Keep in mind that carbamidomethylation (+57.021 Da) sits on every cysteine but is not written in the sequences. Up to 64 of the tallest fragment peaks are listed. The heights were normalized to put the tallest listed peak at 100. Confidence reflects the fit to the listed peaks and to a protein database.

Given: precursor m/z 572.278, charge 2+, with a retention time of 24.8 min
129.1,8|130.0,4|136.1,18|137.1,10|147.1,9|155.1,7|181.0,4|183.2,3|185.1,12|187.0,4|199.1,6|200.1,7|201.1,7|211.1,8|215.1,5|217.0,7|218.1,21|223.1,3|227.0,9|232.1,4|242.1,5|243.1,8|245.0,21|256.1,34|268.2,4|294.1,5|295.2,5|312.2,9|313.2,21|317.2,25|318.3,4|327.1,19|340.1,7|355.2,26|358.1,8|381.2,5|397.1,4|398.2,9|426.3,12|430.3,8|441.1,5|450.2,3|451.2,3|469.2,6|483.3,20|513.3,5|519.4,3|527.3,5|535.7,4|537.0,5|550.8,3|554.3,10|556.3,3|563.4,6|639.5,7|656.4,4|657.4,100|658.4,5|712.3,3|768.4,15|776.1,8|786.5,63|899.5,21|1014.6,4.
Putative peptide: EDLESSGLQR[Label:13C(6)15N(4)]
Probability: 99%
Elemental formula: C39[13C]6H76N10[15N]4O20
Matched intensity: 48%
Backbone bonds with an ion: 8 of 9
Taxon: Homo sapiens
Order not fixed by the main ion series: none
Matched peaks: 185.1 is y_1, 227.0 is b_2-H2O, 245.0 is b_2, 313.2 is y_2, 340.1 is b_3-H2O, 358.1 is b_3, 426.3 is y_3, 450.2 is y_8^2, 469.2 is b_4-H2O, 483.3 is y_4, 556.3 is b_5-H2O, 563.4 is parent-H2O^2, 657.4 is y_6, 658.4 is y_6 M+1, 768.4 is y_7-H2O, 786.5 is y_7, 899.5 is y_8, 1014.6 is y_9

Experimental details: The specimen is from Homo sapiens. The enzyme used for digestion was trypsin. Mass spectrometer Orbitrap Ascend, fragmentation HCD. MS2 resolution: low (0.5 m/z tolerance).